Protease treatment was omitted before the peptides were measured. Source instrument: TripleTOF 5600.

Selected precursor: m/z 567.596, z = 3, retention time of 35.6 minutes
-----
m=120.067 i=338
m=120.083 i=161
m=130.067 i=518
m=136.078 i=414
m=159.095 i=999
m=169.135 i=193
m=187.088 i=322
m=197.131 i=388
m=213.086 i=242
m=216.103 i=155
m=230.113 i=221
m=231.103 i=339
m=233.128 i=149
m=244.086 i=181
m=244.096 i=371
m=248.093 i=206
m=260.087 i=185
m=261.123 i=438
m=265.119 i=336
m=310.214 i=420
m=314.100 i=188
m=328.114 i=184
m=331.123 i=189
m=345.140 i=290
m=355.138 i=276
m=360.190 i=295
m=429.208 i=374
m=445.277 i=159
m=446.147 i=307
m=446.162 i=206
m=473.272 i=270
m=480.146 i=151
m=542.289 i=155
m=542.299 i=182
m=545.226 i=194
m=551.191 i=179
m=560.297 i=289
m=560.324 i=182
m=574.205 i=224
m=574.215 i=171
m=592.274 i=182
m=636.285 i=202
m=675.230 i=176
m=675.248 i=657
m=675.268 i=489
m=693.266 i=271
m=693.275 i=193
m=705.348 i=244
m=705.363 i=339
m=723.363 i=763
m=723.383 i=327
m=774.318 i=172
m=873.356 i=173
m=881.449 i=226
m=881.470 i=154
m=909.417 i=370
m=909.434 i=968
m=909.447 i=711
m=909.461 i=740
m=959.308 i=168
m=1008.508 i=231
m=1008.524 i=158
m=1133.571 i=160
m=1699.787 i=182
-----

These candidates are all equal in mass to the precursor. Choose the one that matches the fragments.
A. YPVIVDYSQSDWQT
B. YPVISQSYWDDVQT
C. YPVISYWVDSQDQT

Option C: YPVISYWVDSQDQT. Looking at matched b and y ions, we get 4 for A, 5 for B and 9 for C.

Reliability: secure, 99%
Ion assignments:
m/z 120.067: y1
m/z 136.078: imm. Y
m/z 230.113: y2-H2O
m/z 233.128: a2
m/z 261.123: b2
m/z 310.214: int. PVI
m/z 331.123: int. DSQ
m/z 345.140: y3-H2O
m/z 360.190: b3
m/z 445.277: a4
m/z 446.147: int. DSQD
m/z 473.272: b4
m/z 542.299: b5-H2O
m/z 560.297: b5
m/z 675.268: y6-H2O
m/z 693.266: y6
m/z 705.363: b6-H2O
m/z 723.363: b6
m/z 774.318: y7-H2O
m/z 881.449: a7
m/z 909.447: b7
m/z 1008.524: b8